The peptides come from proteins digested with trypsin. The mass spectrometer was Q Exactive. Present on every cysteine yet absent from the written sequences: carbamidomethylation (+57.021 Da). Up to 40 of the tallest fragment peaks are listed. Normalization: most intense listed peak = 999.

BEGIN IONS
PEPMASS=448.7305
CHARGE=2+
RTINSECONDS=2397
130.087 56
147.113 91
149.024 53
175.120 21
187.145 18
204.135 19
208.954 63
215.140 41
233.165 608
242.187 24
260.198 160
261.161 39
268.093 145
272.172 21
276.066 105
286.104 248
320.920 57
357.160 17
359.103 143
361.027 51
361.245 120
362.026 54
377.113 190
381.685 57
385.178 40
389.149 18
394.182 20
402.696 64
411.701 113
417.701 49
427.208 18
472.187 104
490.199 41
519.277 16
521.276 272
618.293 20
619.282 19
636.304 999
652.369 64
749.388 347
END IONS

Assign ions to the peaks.
y1 +K = 147.113, y2 +L = 260.198, y3 +T = 361.245, y4 +C = 521.276, y5 +D = 636.304, y6 +I = 749.388, b2 +FI = 261.161, y1-NH3 = 130.087, y2-H2O = 242.187, y5-H2O = 618.293, y5-NH3 = 619.282, a2 = 233.165, internal TL-CO = 187.145, internal TL = 215.140, internal DC = 276.066, internal DCT-H2O = 359.103, internal DCT = 377.113, internal IDC = 389.149, internal IDCT = 490.199

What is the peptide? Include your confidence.
FIDCTLK [secure]

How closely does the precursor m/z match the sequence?
theoretical_mz=448.7309; error=-1.0 ppm.

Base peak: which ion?
m/z 636.304 = y5; the last 5 residues (DCTLK), charge 1+.

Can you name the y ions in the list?
y1, y2, y3, y4, y5 and y6.